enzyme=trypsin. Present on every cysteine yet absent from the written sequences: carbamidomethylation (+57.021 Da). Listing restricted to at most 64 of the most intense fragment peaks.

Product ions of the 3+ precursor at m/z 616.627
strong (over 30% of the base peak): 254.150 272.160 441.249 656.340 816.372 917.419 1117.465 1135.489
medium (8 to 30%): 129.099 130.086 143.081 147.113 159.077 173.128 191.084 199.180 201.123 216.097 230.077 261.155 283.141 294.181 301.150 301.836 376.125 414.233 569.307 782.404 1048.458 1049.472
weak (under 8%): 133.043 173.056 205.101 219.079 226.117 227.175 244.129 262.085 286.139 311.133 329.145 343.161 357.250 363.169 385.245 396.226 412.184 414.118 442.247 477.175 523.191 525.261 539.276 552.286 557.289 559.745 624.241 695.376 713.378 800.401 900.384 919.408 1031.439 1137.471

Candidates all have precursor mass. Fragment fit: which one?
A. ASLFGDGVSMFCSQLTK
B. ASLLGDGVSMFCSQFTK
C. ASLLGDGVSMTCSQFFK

Result: C, ASLLGDGVSMTCSQFFK. Series b and y, matched ions: 3 for A, 10 for B and 14 for C.

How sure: 99%
Peak identities: y7 917.419 | b3-H2O 254.150 | y6 816.372 | y5 656.340 | y9 1135.489 | b3 272.160 | y3 441.249 | y1 147.113 | y2 294.181 | int. SM-CO 191.084 | b2 159.077 | int. GDG 230.077 | y4 569.307 | int. LL-CO 199.180 | y8 1048.458 | int. SL-CO 173.128 | y1-NH3 130.086 | int. SQ 216.097 | int. SL 201.123 | int. CSQ 376.125 | b9-H2O 782.404 | immonium C(cam) 133.043 | int. LGDG 343.161 | b4 385.245 | y7-NH3 900.384 | int. LGD 286.139 | y8-NH3 1031.439 | int. GVS 244.129 | int. SQF 363.169 | int. TC 262.085 | int. SM 219.079 | int. TCSQ 477.175 | b6 557.289 | b8 713.378 | int. LL 227.175 | a4 357.250 | b8-H2O 695.376 | b6-H2O 539.276 | y4-NH3 552.286 | int. GD 173.056 | int. GDGV 329.145 | int. GVS-H2O 226.117